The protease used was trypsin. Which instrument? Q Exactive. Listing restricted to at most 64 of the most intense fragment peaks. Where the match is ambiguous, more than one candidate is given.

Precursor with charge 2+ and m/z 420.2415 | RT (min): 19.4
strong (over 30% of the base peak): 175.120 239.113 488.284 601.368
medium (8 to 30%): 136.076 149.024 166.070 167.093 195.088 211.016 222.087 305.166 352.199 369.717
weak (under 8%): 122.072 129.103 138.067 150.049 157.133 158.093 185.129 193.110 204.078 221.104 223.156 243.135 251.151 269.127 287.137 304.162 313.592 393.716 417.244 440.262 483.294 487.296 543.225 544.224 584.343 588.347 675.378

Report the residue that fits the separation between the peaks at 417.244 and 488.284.
Gap: 71.040 | Match: alanine (A) | Residue mass: 71.037

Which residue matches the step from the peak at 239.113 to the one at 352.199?
They sit 113.086 apart, and that matches leucine or isoleucine (L/I) (residue mass 113.084).

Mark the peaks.
175.120 [y1 +R] | 304.162 [y2 +E] | 417.244 [y3 +I] | 488.284 [y4 +A] | 601.368 [y5 +L] | 369.717 [y6^2+ +H] | 239.113 [b2 +TH] | 352.199 [b3 +L] | 158.093 [y1-NH3] | 287.137 [y2-NH3] | 584.343 [y5-NH3] | 221.104 [b2-H2O] | 157.133 [internal-LA-CO] | 185.129 [internal-LA] | 223.156 [internal-HL-CO] | 243.135 [internal-IE] | 251.151 [internal-HL]

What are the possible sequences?
THLAIER
Estimated confidence: 0.99

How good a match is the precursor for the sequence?
m/z (calc) = 420.2403; error = +2.8 ppm.

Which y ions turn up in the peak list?
y1, y2, y3, y4, y5 and y6.

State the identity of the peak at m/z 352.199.
Assignment for m/z 352.199: b3, i.e. the first 3 residues (THL), charge 1+.